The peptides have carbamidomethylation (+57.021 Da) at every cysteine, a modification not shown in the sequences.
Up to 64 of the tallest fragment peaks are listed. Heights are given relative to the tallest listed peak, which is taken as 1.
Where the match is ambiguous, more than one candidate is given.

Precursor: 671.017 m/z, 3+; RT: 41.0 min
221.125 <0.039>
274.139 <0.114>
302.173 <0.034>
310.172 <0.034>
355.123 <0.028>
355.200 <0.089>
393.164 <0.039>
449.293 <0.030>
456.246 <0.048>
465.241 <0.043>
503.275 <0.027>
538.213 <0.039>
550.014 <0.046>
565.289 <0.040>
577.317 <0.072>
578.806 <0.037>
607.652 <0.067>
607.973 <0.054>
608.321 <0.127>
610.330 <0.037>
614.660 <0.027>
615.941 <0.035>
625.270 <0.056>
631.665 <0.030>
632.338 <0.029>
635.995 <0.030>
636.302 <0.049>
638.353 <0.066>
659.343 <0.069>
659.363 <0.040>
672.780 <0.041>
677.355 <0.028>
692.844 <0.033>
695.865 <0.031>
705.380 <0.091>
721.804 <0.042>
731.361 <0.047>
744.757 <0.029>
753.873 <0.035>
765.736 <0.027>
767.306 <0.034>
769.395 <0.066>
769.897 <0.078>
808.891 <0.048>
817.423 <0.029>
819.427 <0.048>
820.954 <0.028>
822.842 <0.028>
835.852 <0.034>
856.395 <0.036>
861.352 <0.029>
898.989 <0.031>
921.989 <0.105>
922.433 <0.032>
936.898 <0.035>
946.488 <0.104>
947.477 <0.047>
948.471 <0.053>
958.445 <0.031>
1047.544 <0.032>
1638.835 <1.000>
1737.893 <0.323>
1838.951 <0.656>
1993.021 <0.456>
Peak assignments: y5 at 577.317 | y6 +Q at 705.380 | y7 +N at 819.427 | y8 +Q at 947.477 | y11(2+) +KTV at 638.353 | y12(2+) +D at 695.865 | y13(2+) +F at 769.395 | y14 +T at 1638.835 | y15 +V at 1737.893 | y16 +T at 1838.951 | b3 +TAT at 274.139 | y8-H2O(2+) at 465.241 | y10-H2O(2+) at 565.289 | y17-H2O(2+) at 946.488 | b4-H2O at 355.200 | b5-H2O at 456.246 | b9-NH3 at 948.471 | b10-NH3 at 1047.544 | int TVT at 302.173 | y13(2+) iso1 at 769.897
Assignment: TATVTFDKTVQNQESLTK - confident, 99%
Formula: C86H143N23O32 | Intensity explained: 58% | Order taken from the database: T1-A2, K8-V10, E14-K18

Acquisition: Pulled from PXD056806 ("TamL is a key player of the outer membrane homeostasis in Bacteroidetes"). Taxon: Flavobacterium johnsoniae. For digestion, trypsin was used. Note that the instrument was timsTOF Pro.